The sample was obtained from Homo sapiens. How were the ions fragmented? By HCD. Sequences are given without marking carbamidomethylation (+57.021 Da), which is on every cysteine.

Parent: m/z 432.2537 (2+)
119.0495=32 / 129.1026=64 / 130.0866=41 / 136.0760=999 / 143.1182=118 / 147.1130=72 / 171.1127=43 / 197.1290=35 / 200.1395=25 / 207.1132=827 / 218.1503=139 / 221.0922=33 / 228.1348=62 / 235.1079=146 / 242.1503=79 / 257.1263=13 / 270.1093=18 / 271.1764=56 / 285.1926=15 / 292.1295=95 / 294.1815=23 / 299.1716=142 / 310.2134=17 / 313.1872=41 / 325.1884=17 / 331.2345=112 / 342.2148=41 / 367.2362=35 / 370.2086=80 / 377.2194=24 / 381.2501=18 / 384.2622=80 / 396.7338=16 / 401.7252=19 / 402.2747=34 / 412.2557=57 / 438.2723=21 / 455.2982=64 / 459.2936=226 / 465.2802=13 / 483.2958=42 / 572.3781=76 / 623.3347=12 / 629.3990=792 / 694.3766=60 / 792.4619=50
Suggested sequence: AYGIGALAK - confident, 99%
Chemical formula: C40H66N10O11 | Theoretical neutral mass: 862.4913 Da | Matched intensity: 86% | Source protein: Protein FAM131B (FAM131B, Q86XD5) | Protein positions: 49-57 | Protein's organism: Homo sapiens | Residues whose order the peaks leave open: none
Ions assigned: 129.10 -> y1-18; 130.09 -> y1-17; 136.08 -> imm Y; 143.12 -> int(GI-28); 147.11 -> y1; 171.11 -> int(GI); 200.14 -> y2-18; 207.11 -> a2; 218.15 -> y2; 221.09 -> int(YG); 228.13 -> int(GIG); 235.11 -> b2; 242.15 -> int(IGA); 292.13 -> b3; 299.17 -> int(GIGA); 313.19 -> int(GALA); 331.23 -> y3; 384.26 -> y4-18; 396.73 -> y8^2+; 402.27 -> y4; 459.29 -> y5; 572.38 -> y6; 629.40 -> y7; 792.46 -> y8